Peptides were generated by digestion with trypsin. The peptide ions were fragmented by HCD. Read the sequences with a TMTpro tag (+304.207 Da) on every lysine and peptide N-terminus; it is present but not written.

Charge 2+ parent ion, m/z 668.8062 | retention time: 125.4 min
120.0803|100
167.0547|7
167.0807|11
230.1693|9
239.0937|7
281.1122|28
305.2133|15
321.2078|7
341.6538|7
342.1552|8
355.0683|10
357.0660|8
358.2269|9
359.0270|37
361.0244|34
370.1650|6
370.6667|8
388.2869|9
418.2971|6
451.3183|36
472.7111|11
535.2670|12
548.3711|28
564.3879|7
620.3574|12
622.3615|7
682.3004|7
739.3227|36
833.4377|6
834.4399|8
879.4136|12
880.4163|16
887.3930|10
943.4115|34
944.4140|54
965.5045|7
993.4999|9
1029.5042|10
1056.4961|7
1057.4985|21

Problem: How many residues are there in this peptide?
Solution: The peptide is 9 residues long.

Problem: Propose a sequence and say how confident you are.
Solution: DDM(+15.99)GFGLFD
Posterior probability: 99%
Alternatives: none in contention

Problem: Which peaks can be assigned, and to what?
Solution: 120.0803 immonium F | 281.1122 y2 | 305.2133 whole tag | 535.2670 b2 | 682.3004 b3 | 739.3227 b4 | 879.4136 b6-CH4SO | 943.4115 b6 | 1056.4961 b7

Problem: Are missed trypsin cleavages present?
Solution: Count: 0.

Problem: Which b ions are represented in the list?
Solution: b2, b3, b4, b6 and b7.

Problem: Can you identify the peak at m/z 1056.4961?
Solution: m/z 1056.4961 is due to b7, that is, the first 7 residues (DDMGFGL), charge 1+.

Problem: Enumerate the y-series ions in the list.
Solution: y2.